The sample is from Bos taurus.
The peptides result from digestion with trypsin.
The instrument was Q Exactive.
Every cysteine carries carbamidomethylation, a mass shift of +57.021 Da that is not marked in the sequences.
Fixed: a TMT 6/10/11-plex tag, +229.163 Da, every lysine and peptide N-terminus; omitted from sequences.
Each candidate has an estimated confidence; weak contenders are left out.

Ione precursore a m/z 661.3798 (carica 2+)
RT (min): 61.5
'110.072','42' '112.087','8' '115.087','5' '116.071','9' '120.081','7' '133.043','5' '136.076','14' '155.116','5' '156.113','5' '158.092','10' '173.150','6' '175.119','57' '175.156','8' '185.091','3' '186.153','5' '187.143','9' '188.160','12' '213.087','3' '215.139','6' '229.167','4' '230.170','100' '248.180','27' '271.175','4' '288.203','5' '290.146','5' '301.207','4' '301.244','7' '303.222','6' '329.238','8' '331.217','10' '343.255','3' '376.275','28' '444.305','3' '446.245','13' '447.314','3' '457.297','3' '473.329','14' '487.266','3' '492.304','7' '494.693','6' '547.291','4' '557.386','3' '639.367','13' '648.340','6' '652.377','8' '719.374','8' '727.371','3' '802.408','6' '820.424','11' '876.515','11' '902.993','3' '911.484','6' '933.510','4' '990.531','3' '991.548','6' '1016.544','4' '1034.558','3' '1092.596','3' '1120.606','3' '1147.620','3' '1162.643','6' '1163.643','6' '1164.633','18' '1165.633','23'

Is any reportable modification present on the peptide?
No reportable modification.

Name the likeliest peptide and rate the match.
1. TLPPHTDRR (confident)

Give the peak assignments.
ion	m/z
H immonium	110.072
R-NH3 immonium	112.087
y1-NH3	158.092
y1	175.119
tag ion	230.170
a1	303.222
b1	331.217
b2	444.305
y3	446.245
b7-H2O++	487.266
y4	547.291
parent-H2O++	652.377
b6	876.515
b7	991.548
b8	1147.620

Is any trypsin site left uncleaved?
1 (after R8).